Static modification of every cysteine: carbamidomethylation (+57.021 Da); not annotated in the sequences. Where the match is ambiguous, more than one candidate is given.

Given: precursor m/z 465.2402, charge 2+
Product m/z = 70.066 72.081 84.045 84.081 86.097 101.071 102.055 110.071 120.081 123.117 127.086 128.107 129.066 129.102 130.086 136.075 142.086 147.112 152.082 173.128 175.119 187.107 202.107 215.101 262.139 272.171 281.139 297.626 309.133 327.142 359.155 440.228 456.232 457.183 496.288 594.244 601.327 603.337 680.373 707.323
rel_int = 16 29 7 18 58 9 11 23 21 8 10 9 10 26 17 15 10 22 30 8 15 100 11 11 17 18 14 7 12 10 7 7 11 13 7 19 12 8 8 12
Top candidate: [Acetyl]-HFLVEDK (highly likely)
Theoretical neutral mass: 928.4654 Da
Intensity explained: 48%
Backbone bonds with an ion: 4 of 6
From protein: SEC24 homolog C, COPII coat complex component (Sec24c, G3X972)
Location: 1066-1072
Taxon: Mus musculus
Neutral mass: 928.466 Da
Peak identities:
* 147.112 = y1
* 262.139 = y2
* 603.337 = y5
* 327.142 = b2
* 440.228 = b3
* 129.102 = y1-H2O
* 130.086 = y1-NH3
* 309.133 = b2-H2O
* 152.082 = a1
* 456.232 = parent-H2O++
* 72.081 = immonium V
* 84.045 = immonium E-H2O
* 84.081 = immonium K-NH3
* 86.097 = immonium L/I
* 102.055 = immonium E
* 110.071 = immonium H
* 120.081 = immonium F

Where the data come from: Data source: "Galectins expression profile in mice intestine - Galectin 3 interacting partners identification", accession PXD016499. The origin of the sample is Mus musculus. Conditions of this sample: strain: C57BL/6; material: jejunum enterocytes. Proteins were subjected to digestion with trypsin. For these spectra the fragmentation method was HCD.